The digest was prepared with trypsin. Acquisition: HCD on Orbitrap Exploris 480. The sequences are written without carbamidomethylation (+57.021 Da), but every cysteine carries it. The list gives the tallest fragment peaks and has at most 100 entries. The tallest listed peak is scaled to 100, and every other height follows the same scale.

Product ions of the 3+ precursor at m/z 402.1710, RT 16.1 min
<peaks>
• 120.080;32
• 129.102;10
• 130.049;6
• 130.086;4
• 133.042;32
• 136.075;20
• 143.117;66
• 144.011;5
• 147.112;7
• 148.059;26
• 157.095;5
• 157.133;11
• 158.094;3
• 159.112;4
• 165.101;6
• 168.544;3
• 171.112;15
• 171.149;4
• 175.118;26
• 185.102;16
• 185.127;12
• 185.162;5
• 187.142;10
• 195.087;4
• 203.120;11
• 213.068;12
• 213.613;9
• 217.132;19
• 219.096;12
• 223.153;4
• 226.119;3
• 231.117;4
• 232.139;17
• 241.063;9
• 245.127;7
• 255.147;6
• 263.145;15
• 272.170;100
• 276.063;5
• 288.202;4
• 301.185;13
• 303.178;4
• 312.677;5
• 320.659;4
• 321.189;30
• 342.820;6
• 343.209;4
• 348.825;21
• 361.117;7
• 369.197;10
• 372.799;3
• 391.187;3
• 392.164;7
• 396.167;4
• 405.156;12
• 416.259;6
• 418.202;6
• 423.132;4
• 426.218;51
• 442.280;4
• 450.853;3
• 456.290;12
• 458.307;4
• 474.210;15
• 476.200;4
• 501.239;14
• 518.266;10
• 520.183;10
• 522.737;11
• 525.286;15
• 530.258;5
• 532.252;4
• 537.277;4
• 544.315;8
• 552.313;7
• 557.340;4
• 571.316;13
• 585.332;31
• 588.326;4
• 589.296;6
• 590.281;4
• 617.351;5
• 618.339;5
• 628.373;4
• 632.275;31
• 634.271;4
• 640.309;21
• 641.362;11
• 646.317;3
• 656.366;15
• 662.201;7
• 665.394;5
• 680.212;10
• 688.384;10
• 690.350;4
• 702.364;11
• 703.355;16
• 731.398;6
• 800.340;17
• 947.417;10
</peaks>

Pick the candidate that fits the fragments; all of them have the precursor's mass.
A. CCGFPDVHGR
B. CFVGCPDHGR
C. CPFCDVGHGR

Candidate C. Count the b and y ions that match: 5 for A, 5 for B and 16 for C.

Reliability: almost certain
Interpreted peaks:
m/z 120.080: Imm-F
m/z 133.042: a1
m/z 175.118: y1
m/z 185.102: y3^2+
m/z 213.613: y4^2+
m/z 232.139: y2
m/z 263.145: y5^2+
m/z 320.659: y6^2+
m/z 348.825: y9^3+
m/z 369.197: y3
m/z 392.164: y7-17^2+
m/z 396.167: precursor-18^3+
m/z 405.156: b3
m/z 423.132: internal-FCD
m/z 426.218: y4
m/z 474.210: y8^2+
m/z 520.183: internal-PFCD
m/z 522.737: y9^2+
m/z 525.286: y5
m/z 640.309: y6
m/z 662.201: b5-18
m/z 680.212: b5
m/z 800.340: y7
m/z 947.417: y8